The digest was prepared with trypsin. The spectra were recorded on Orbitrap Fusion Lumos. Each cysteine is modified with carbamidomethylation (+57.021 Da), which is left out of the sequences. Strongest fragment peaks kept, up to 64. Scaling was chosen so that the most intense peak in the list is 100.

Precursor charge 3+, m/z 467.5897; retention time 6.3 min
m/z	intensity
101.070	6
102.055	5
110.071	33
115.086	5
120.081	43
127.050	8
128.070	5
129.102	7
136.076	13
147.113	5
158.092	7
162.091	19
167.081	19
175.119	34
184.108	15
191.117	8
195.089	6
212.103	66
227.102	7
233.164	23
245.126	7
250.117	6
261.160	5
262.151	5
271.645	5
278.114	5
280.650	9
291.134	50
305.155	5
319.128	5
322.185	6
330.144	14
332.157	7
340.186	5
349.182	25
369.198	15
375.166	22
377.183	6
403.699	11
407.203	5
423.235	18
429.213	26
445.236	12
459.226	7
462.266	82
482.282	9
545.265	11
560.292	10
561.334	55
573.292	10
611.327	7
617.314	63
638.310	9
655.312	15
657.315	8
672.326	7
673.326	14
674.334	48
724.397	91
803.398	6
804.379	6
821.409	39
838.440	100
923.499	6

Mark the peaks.
136.076 = immonium Y; 158.092 = y1-NH3; 175.119 = y1; 245.126 = y2-NH3; 262.151 = y2; 332.157 = y3-NH3; 349.182 = y3; 377.183 = internal-NYV; 445.236 = y4-NH3; 462.266 = y4; 561.334 = y5; 724.397 = y6; 821.409 = y7-NH3; 838.440 = y7

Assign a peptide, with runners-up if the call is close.
KGITYNYVISSR (firm, 99%)
Probably mixed in: GDPAHAGLAELGHR/3 at m/z 467.57, with 369.198 = y3; 482.282 = y4; 611.327 = y5; 923.499 = y9